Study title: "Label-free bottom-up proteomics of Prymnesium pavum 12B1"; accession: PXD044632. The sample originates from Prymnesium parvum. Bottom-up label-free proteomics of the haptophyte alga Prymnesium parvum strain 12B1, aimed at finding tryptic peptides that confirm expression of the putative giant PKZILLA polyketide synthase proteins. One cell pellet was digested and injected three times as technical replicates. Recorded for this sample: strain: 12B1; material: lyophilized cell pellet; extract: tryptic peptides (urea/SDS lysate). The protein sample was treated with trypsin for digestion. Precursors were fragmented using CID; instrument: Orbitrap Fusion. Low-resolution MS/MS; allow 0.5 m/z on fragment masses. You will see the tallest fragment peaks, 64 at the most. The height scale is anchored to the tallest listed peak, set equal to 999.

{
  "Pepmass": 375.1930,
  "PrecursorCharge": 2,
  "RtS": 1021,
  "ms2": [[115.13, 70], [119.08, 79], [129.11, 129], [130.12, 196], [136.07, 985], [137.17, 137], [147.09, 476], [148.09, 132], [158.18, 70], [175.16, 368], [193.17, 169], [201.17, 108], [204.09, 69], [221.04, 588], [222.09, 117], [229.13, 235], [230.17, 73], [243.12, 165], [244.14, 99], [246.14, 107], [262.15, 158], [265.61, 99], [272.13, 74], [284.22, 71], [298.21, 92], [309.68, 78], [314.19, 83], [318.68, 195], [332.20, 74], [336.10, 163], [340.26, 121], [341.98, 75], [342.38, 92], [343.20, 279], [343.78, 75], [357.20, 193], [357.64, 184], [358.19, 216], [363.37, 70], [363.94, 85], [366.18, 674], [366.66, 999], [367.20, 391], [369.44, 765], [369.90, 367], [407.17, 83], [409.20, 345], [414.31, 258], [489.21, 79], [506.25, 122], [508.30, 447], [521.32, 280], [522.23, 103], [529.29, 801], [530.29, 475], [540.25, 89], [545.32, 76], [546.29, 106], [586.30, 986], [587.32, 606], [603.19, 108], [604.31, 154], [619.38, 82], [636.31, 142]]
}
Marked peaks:
- 147.09: y1 +K
- 246.14: y2 +V
- 343.20: y3 +P
- 414.31: y4 +A
- 529.29: y5 +D
- 586.30: y6 +G
- 221.04: b2 +YG
- 336.10: b3 +D
- 407.17: b4 +A
- 603.19: b6 +PV
- 129.11: y1-H2O
- 229.13: y2-NH3
- 193.17: a2
- 366.18: p-H2O²⁺
Leading candidate: YGDAPVK, probability 99%
Modifications: none
Elemental formula: C34H52N8O11
Error: -5.5 ppm
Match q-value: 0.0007
Source protein: Acetyl-coenzyme A synthetase (AB1Y20_011874, A0AB34IKA5)